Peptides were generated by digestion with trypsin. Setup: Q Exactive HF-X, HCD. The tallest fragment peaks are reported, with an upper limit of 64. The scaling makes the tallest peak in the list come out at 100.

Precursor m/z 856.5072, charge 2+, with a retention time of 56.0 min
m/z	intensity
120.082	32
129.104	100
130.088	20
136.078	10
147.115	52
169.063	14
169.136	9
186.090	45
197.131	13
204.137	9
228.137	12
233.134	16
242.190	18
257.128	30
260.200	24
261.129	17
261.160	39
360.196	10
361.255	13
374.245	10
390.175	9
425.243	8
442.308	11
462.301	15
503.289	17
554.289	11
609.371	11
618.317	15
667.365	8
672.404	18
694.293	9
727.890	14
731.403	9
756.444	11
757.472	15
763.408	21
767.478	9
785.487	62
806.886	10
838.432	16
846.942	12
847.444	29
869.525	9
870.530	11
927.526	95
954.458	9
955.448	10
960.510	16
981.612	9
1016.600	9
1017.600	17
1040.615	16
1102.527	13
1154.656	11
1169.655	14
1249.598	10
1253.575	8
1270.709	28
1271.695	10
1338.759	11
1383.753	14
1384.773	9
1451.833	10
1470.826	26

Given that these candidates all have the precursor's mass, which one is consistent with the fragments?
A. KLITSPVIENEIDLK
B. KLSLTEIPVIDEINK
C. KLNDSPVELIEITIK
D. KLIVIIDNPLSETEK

Select B (KLSLTEIPVIDEINK).

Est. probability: 0.99
Peak labels: [(129.104, "y1-H2O"), (130.088, "y1-NH3"), (147.115, "y1"), (169.136, "internal PV-CO"), (197.131, "internal PV"), (228.137, "internal IN"), (242.190, "b2"), (261.160, "y2"), (374.245, "y3"), (425.243, "internal PVID"), (442.308, "b4"), (503.289, "y4"), (554.289, "internal PVIDE"), (618.317, "y5"), (672.404, "b6"), (731.403, "y6"), (767.478, "b7-H2O"), (785.487, "b7"), (927.526, "y8"), (981.612, "b9"), (1040.615, "y9"), (1169.655, "y10"), (1270.709, "y11"), (1338.759, "b12"), (1470.826, "y13")]